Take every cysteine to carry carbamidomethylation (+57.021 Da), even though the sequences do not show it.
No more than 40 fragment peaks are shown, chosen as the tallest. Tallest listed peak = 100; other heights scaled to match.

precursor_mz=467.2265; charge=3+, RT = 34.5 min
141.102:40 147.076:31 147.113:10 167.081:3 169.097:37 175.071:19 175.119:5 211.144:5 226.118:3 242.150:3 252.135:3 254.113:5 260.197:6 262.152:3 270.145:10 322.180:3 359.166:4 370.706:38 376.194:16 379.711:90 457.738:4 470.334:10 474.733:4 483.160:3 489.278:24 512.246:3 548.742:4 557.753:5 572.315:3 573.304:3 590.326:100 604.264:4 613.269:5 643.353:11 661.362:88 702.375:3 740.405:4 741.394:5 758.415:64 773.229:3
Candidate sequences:
1) LQTCCDKPLLK plus an aluminium ion in place of three protons (+23.958 Da), site not determined, probability 35%
2) other, probability 65%
Observed mass: 1398.658 Da
Explained peaks:
y1 147.113
b2 242.150
y2 260.197
y4 470.334

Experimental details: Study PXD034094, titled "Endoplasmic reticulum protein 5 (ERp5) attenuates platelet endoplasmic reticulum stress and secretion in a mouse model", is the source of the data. Sample origin: Mus musculus. Experimental condition: genotype: wild type; material: platelet releasate; treatment: thrombin 0.5 U/ml; time: 5 min; sex: male. Cleaved with trypsin. For these measurements the instrument was Q Exactive HF and fragmentation was done by HCD.